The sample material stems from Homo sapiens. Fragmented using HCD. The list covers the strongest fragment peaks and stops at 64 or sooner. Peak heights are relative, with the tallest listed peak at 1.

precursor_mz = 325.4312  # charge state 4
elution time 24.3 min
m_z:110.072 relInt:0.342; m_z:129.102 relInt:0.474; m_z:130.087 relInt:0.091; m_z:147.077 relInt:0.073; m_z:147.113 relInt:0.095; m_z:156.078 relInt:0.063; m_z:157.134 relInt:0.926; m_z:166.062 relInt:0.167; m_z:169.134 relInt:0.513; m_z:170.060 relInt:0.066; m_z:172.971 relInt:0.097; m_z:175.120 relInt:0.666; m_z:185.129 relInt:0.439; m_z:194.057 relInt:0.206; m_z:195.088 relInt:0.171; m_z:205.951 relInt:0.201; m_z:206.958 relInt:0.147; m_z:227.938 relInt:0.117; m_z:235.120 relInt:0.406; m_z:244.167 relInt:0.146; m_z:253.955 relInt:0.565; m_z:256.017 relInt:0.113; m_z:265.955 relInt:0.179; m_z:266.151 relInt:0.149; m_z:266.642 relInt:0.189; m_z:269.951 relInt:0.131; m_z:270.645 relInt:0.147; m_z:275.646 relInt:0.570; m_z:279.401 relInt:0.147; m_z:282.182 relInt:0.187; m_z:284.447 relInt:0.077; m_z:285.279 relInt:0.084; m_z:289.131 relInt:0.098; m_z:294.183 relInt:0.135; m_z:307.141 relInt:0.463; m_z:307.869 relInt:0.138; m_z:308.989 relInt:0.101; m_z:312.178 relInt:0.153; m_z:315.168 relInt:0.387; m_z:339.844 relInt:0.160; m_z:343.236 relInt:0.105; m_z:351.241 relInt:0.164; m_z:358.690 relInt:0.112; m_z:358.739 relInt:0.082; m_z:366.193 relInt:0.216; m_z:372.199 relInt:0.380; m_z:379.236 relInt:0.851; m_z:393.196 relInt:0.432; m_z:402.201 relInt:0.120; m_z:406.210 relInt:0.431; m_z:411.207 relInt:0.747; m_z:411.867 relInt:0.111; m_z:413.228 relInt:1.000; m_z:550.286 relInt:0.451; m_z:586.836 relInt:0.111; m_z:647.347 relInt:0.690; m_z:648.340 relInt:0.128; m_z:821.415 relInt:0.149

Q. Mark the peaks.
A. 175.120 [y1+ +R]; 312.178 [y2+ +H]; 413.228 [y3+ +T]; 550.286 [y4+ +H]; 275.646 [y4++]; 647.347 [y5+ +P]; 821.415 [y7+ +SS]; 411.207 [y7++]; 339.844 [y9+++ +PV]; 372.199 [y10+++ +P]; 279.401 [y10++++]; 185.129 [b2+ +AL]; 282.182 [b3+ +P]; 379.236 [b4+ +P]; 266.642 [y4-H2O++]; 315.168 [y5-H2O++]; 402.201 [y7-H2O++]; 157.134 [a2+]; 351.241 [a4+]; 235.120 [internal-PH]; 294.183 [internal-PPV]; 110.072 [imm(H)]

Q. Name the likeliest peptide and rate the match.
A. ALPPVSSPHTHR (99%)